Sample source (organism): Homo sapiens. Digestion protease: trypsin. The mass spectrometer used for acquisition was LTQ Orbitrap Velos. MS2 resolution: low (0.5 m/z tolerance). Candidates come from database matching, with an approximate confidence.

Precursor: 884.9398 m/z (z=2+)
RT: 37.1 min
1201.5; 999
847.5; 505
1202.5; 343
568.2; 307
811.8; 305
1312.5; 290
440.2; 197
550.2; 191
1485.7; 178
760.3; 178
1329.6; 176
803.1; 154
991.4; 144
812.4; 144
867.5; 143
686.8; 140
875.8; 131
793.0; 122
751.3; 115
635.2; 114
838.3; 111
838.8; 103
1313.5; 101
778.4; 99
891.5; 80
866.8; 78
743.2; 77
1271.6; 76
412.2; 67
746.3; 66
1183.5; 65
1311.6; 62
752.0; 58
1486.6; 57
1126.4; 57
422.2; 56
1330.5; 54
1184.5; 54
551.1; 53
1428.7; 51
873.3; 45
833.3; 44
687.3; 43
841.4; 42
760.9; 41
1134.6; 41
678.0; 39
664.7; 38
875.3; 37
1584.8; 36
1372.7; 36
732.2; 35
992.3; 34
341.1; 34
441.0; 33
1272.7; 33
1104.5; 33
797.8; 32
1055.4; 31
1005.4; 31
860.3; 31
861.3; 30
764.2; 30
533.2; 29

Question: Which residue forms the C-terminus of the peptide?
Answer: Glycine (G).

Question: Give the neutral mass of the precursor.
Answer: A neutral mass of 1767.865 Da follows from (m/z − 1.00728) × 2.

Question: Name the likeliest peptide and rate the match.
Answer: SPVGVQPILNEHTFCAG (very high)

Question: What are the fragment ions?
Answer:
b4: 341.1
a5: 412.2
b5-H2O: 422.2
b5: 440.2
b5 M+1: 441.0
b6-H2O: 550.2
b6-H2O M+1: 551.1
b6: 568.2
y6: 635.2
b13 2+: 686.8
b14-H2O 2+: 751.3
b8-H2O: 760.3
y7: 764.2
b8: 778.4
y15 2+: 793.0
b15 2+: 811.8
b16-H2O 2+: 838.3
y16 2+: 841.4
b16 2+: 847.5
y8-H2O: 860.3
parent-H2O 2+: 875.8
b9: 891.5
y9: 991.4
y9 M+1: 992.3
y10: 1104.5
b11: 1134.6
y11-H2O: 1183.5
y11: 1201.5
y11 M+1: 1202.5
b12: 1271.6
b12 M+1: 1272.7
y12-H2O: 1311.6
y12-NH3: 1312.5
y12-NH3 M+1: 1313.5
y12: 1329.6
y12 M+1: 1330.5
b13: 1372.7
y13: 1428.7
y14: 1485.7
y14 M+1: 1486.6
y15: 1584.8

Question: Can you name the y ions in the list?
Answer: y6, y7, y9, y10, y11, y12, y13, y14, y15 and y16.